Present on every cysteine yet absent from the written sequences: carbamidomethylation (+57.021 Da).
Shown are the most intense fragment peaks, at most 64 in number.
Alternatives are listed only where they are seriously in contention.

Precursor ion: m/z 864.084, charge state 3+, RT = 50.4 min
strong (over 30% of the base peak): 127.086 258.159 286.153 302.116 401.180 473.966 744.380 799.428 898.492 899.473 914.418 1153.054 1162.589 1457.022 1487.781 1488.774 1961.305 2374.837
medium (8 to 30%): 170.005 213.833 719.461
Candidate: VWDLNMESQPVETYPVHNYLR, probability 90%
Mods: none
Chemical formula: C117H172N30O35S
Theoretical neutral mass: 2589.2322 Da
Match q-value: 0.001
Protein's organism: Caenorhabditis elegans
Order not fixed by the main ion series: V1-W2, L4-Q9, P10-E12, T13-Y14, P15-R21
Interpreted peaks: 898.492 y7 | 1488.774 y12 iso1 | 744.380 y12++ | 1487.781 y12 | 401.180 b3 | 258.159 a2 | 1153.054 y19++ | 286.153 b2 | 1162.589 y9

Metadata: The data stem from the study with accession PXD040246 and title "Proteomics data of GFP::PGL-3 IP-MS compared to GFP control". The sample was taken from Caenorhabditis elegans. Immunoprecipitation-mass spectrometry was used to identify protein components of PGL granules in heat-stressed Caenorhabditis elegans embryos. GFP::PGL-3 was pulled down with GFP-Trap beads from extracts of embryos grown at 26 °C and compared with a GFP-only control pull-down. Experimental condition: material: embryos; treatment: heat stress (26 °C); extract: GFP-Trap immunoprecipitation. The digestion used trypsin. Tandem mass spectra were obtained on Orbitrap Exploris 480 by means of HCD fragmentation.